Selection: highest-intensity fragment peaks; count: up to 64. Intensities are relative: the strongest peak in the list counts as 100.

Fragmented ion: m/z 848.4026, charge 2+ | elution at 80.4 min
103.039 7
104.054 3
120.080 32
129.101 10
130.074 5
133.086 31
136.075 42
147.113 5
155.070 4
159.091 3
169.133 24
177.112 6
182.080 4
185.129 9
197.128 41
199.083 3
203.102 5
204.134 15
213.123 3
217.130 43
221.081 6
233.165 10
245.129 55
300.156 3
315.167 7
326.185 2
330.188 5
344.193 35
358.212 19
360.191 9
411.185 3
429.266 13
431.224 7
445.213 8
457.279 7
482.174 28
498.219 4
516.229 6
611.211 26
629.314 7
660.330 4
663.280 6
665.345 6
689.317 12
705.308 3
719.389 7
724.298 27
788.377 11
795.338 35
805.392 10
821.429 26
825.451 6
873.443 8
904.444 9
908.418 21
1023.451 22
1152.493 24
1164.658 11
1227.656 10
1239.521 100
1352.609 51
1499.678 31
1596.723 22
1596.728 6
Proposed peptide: VPFISEDIALEC[+45.9877]EGK, probability 0.99
Formula: C74H118N16O25S2 | Error: +0.6 ppm | Explained intensity: 64%
Fragment ions: immonium F at 120.080 | y1-H2O at 129.101 | y1 at 147.113 | a2 at 169.133 | int IA at 185.129 | b2 at 197.128 | y2 at 204.134 | int PF at 245.129 | int DIA at 300.156 | y3-H2O at 315.167 | b3-H2O at 326.185 | b3 at 344.193 | int PFI at 358.212 | b4 at 457.279 | y4 at 482.174 | y5 at 611.211 | int PFISED at 689.317 | y6 at 724.298 | b7 at 788.377 | y7 at 795.338 | y8 at 908.418 | y9 at 1023.451 | y10 at 1152.493 | y11 at 1239.521 | y12 at 1352.609 | y13 at 1499.678 | y14 at 1596.728

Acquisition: Sample species: Arabidopsis thaliana. Sample details: extract: anti-GFP immunoprecipitation. The protein sample was treated with trypsin for digestion. Tandem mass spectra were obtained on Orbitrap Exploris 480.